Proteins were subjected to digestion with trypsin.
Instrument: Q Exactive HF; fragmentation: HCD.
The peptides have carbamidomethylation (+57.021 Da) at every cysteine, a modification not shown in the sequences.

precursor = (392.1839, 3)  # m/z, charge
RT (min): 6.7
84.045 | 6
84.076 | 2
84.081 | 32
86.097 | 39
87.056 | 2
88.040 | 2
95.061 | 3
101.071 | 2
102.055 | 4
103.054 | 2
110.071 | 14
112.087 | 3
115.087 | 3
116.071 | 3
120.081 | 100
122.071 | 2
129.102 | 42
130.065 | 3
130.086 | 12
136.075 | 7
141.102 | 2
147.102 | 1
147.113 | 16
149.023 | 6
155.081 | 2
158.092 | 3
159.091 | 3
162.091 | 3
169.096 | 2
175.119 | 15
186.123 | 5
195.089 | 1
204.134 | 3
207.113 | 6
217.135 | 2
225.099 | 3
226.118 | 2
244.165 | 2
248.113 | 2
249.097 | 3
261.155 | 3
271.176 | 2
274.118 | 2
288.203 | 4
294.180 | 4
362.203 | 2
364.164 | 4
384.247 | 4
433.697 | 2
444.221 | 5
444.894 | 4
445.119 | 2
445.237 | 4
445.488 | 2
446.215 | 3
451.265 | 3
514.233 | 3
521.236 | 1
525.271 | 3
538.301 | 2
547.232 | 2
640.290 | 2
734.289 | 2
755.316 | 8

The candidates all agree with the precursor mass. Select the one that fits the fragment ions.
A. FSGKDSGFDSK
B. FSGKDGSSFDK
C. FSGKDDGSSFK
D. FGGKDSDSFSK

Selected: C, FSGKDDGSSFK.

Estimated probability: 99%
Peaks accounted for:
y1	147.11
y2	294.18
y5	525.27
y6	640.29
y7	755.32
y10++	514.23
y1-H2O	129.10
y1-NH3	130.09
y8-NH3++	433.70
b3-H2O	274.12
a2	207.11
imm K-NH3	84.08
imm D	88.04
imm F	120.08